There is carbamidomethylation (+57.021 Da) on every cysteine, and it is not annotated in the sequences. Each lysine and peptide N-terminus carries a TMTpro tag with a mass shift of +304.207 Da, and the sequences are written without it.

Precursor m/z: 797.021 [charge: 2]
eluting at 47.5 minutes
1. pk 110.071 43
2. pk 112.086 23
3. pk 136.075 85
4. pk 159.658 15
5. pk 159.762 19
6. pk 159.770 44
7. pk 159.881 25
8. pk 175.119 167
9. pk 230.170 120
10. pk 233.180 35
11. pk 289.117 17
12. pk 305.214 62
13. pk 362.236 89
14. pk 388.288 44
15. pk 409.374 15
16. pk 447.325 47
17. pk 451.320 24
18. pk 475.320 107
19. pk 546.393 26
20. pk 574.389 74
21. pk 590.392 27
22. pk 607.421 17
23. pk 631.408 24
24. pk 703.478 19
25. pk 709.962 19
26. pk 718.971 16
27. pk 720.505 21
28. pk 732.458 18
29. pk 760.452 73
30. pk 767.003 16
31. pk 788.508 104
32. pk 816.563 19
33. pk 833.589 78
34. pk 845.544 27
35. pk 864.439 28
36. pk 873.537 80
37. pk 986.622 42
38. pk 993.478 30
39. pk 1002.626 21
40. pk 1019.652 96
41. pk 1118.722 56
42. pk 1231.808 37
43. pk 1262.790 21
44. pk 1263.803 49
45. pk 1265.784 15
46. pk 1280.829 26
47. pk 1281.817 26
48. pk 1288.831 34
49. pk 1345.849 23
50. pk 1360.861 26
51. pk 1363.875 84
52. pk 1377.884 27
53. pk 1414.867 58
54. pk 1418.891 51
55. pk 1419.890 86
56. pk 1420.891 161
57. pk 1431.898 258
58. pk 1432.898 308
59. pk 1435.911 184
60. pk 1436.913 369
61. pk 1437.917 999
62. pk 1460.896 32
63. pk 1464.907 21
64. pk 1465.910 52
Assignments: 112.086: imm(R-NH3); 175.119: y1; 305.214: whole tag; 362.236: b1; 447.325: a2; 475.320: b2; 546.393: a3; 574.389: b3; 590.392: y2-NH3; 607.421: y2; 631.408: b4; 703.478: y3-NH3; 709.962: b8++; 720.505: y3; 732.458: a5; 760.452: b5; 788.508: precursor-NH3++; 816.563: y4-NH3; 833.589: y4; 845.544: a6; 873.537: b6; 986.622: b7; 1002.626: y6-NH3; 1019.652: y6; 1118.722: y7; 1231.808: y8
Top candidate: GLVGEIIKR [near certain]
Calculated mass: 1592.0271 Da
Bond coverage: 8 of 8
Precursor neutral mass: 1592.027 Da
Order not fixed by the main ion series: none

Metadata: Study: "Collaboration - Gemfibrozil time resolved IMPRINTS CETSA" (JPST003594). The sample under study is from Homo sapiens. Recorded for this sample: strain: PC3; fraction: 18. Cleaved with trypsin. The fragmentation method was HCD, and the measurements were made on Q Exactive.